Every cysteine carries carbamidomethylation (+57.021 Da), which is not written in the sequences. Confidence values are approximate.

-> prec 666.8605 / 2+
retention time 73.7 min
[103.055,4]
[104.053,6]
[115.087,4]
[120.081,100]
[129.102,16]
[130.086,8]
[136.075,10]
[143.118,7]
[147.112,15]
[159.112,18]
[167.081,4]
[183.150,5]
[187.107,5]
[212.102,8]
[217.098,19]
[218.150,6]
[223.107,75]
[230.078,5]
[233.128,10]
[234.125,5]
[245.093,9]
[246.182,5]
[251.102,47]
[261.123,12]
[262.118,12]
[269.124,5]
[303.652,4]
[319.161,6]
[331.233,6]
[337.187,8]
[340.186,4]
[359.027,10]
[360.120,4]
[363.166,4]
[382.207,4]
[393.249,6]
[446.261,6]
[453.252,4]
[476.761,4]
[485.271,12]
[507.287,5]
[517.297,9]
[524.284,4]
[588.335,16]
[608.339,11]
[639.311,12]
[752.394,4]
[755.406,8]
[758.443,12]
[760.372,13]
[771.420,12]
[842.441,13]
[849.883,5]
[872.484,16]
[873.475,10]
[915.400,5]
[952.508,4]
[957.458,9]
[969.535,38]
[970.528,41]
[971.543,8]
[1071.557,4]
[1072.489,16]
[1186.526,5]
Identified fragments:
129.102 → y1-H2O
130.086 → y1-NH3
136.075 → immonium Y
147.112 → y1
218.150 → y2
223.107 → a2
251.102 → b2
269.124 → internal PNG
331.233 → y3
382.207 → internal LPNG
446.261 → y4
476.761 → y10-NH3++
485.271 → y10++
517.297 → y5
524.284 → internal PNGLAA
588.335 → y6
758.443 → y8
872.484 → y9
952.508 → y10-NH3
969.535 → y10
Call: SYLPNGLAADLAK (99%)
Modifications: none; Chemical formula: C60H97N15O19; Intensity explained: 40%; Cleavages seen: 10 of 12; Protein: Glucosamine-6-phosphate deaminase (nagB, Q8DV70); Protein positions: 92-104; Organism: Streptococcus mutans; Precursor neutral mass: 1331.706 Da; Order taken from the database: S1-Y2, G6-L7

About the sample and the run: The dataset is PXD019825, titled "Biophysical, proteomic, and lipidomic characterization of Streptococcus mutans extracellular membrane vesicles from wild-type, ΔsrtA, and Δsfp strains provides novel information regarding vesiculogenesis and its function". Sample: Streptococcus mutans serotype C. Enzyme: trypsin. Measurements were performed with Q Exactive HF as the instrument.